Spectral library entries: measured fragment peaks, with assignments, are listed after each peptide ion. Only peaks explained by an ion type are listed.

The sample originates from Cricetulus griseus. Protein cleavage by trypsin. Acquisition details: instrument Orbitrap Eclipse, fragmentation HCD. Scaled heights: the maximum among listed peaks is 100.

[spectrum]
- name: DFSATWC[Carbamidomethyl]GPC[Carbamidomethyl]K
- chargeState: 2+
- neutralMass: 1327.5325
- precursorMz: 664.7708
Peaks
147.112|32 <y1+>
159.091|9 <immonium W>
235.107|100 <a2+>
263.103|31 <b2+>
332.124|31 <b3-H2O+>
350.133|10 <b3+>
403.160|11 <b4-H2O+>
404.193|15 <y3+>
461.216|33 <y4+>
621.246|31 <y5+>
807.324|28 <y6+>
908.370|39 <y7+>
1066.437|54 <y9+>
Certainty: firm